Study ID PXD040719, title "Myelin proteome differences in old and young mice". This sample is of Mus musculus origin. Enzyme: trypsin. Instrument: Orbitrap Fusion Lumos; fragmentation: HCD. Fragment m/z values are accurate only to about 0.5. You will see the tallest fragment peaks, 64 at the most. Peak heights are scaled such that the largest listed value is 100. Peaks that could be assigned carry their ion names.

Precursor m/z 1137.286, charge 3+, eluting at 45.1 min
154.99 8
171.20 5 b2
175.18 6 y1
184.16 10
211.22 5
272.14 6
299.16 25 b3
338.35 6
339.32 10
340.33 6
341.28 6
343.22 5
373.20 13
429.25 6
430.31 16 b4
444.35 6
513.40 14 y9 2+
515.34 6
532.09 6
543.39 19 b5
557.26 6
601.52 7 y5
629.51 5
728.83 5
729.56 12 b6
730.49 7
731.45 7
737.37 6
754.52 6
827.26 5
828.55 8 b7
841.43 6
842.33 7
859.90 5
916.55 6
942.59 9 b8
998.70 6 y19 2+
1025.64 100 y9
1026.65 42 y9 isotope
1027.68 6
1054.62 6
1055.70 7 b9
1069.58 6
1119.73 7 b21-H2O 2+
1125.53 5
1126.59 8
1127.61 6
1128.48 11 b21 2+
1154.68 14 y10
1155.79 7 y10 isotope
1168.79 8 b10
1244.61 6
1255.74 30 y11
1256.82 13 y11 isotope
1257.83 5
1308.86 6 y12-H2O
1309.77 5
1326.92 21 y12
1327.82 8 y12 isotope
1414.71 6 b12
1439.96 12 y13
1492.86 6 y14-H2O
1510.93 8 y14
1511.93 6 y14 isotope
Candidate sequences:
- AVQMLWVNLIMDTLASLALATEPPTESLLLR (99%)
Mods: none
Elemental formula: C154H257N37O45S2
Monoisotopic mass: 3408.8401 Da
Backbone bonds with an ion: 18 of 30
Order taken from the database: A1-V2, M11-D12, T13-L17, P23-E26, S27-L30